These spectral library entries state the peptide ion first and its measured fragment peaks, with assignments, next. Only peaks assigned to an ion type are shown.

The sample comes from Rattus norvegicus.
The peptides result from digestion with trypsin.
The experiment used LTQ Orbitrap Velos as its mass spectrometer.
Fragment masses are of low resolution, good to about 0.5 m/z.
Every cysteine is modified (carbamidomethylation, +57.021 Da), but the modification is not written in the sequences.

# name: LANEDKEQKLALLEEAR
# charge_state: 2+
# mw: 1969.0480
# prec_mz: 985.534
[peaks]
1427.88|68 (y12)
1299.77|55 (y11)
1240.76|37 (b11)
1171.67|31 (y10 iso1)
1170.69|72 (y10)
1042.62|58 (y9)
976.57|74 (precursor-H2O++)
928.50|38 (b8)
914.56|39 (y8)
893.55|76 (y15++)
836.65|57 (y14++)
801.38|100 (y7)
800.39|44 (b7)
782.39|40 (b7-H2O)
772.14|65 (y13++)
714.42|58 (y12++)
504.22|38 (y4)
END
P(correct): 99%